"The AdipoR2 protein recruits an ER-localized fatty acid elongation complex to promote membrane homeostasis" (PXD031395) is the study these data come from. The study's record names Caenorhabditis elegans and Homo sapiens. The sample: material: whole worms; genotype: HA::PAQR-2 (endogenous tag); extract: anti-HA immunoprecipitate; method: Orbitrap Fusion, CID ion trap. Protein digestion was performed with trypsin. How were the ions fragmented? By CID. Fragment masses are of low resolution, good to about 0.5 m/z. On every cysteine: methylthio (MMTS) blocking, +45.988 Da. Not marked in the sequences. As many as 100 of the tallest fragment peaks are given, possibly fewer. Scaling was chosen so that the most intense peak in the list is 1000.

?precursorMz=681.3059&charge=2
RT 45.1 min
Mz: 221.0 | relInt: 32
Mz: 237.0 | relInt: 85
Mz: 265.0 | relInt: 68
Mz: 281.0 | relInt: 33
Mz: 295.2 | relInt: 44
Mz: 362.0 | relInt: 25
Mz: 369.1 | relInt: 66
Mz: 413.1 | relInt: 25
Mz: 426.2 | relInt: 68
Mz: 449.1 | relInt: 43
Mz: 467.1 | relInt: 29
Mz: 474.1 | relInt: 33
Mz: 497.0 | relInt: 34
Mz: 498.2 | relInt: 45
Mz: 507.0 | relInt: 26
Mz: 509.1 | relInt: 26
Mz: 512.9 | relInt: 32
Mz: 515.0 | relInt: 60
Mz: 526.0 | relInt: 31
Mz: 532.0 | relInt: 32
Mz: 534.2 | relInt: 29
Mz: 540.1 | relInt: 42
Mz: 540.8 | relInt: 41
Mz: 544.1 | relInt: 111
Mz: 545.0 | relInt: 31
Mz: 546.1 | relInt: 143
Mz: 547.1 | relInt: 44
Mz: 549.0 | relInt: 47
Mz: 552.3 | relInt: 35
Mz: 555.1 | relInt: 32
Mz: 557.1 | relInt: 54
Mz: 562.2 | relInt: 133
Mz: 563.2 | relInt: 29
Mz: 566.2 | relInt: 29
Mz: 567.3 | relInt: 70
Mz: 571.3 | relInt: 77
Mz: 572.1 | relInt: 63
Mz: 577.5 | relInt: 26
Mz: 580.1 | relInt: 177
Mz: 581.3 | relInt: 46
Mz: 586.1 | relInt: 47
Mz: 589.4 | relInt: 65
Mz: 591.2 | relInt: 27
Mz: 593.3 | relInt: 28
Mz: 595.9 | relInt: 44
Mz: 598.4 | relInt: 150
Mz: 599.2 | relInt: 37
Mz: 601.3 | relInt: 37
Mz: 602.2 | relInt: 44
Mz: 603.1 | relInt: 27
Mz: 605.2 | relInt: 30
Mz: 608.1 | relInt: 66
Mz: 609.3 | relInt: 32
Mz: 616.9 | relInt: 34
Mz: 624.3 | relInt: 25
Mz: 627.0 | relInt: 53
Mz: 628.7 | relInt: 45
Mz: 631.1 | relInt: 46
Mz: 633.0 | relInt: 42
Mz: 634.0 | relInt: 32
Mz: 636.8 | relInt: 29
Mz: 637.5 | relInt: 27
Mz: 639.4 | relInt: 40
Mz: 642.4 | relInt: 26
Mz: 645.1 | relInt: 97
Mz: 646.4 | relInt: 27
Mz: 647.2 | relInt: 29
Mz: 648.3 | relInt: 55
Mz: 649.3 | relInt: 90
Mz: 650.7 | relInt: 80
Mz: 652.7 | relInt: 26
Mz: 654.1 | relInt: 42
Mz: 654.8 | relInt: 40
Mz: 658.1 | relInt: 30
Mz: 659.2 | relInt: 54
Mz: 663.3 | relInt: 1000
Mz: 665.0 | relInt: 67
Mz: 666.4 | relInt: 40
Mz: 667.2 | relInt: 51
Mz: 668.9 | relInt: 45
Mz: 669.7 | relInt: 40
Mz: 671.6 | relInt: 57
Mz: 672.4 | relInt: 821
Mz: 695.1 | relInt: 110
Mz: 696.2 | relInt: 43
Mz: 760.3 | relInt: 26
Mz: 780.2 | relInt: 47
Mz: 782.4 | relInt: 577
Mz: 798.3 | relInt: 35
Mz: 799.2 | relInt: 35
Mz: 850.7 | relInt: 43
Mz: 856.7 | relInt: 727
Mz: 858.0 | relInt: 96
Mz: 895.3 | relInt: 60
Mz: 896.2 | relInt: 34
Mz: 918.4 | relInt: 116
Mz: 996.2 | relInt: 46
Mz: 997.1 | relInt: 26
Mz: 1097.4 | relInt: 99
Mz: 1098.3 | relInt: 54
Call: TYTTISCPSNTK, secure
PTMs: only the fixed ones
Chemical formula: C56H92N14O21S2
Calculated mass: 1360.6003 Da
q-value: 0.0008
Protein match: Uterine Lumin Expressed/locailized (ule-5, Q9XWT3)
Residues: 100-111
Observed mass: 1360.597 Da
Stretches of unproven order: T1-Y2, P8-S9, N10-K12
Annotation:
| m/z | ion |
|---|---|
| 237.0 | a2+ |
| 265.0 | b2+ |
| 362.0 | y3+ |
| 467.1 | b4+ |
| 546.1 | y5+ |
| 547.1 | y5+ isotope |
| 562.2 | b5-H2O+ |
| 563.2 | b5-H2O+ isotope |
| 580.1 | b5+ |
| 649.3 | b6-H2O+ |
| 667.2 | b6+ |
| 672.4 | precursor-H2O++ |
| 695.1 | y6+ |
| 696.2 | y6+ isotope |
| 782.4 | y7+ |
| 798.3 | b7-H2O+ |
| 996.2 | y9+ |
| 997.1 | y9+ isotope |
| 1097.4 | y10+ |
| 1098.3 | y10+ isotope |